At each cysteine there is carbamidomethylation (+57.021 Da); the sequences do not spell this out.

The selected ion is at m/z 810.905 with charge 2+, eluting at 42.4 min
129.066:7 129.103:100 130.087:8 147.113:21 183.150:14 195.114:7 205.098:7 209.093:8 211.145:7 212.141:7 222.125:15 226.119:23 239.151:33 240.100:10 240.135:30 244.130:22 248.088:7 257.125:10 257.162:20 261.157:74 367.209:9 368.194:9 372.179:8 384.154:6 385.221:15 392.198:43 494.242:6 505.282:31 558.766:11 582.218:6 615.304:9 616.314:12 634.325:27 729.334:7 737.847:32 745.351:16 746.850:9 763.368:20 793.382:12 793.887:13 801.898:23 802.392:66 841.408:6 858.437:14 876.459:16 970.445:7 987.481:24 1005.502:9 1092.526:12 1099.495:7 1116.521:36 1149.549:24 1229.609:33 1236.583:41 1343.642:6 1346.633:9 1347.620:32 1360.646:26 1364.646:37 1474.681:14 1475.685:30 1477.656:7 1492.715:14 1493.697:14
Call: KQQSGSELEELMNK
Confidence: 0.99
Elemental formula: C66H113N19O26S; Bonds covered: 13 of 13; Taxon: Homo sapiens; Measured neutral mass: 1619.795 Da
Matched peaks: 129.103 [y1-H2O], 261.157 [y2], 802.392 [prec-NH3^2], 392.198 [y3], 1236.583 [y11], 1364.646 [y12], 1116.521 [b10], 239.151 [b2-H2O], 1229.609 [b11], 1347.620 [y12-NH3], 737.847 [b13^2], 505.282 [y4], 1475.685 [y13-NH3], 240.135 [b2-NH3], 634.325 [y5], 1360.646 [b12], 987.481 [b9], 1149.549 [y10], 801.898 [prec-H2O^2], 244.130 [y2-NH3], 147.113 [y1], 257.162 [b2], 763.368 [y6], 876.459 [y7], 745.351 [b7], 385.221 [b3], 858.437 [b8], 1474.681 [b13], 1492.715 [y13], 1092.526 [y9], 616.314 [b6], 558.766 [b10^2], 257.125 [internal-QQ], 746.850 [y13^2], 615.304 [b11^2], 1005.502 [y8], 368.194 [b3-NH3], 1346.633 [y12-H2O], 367.209 [b3-H2O], 130.087 [y1-NH3], 372.179 [internal-ELE], 1099.495 [b10-NH3], 970.445 [b9-NH3], 729.334 [b13-NH3^2], 841.408 [b8-NH3], 494.242 [b9^2]

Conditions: The sample is from Homo sapiens. Fragmentation method: HCD.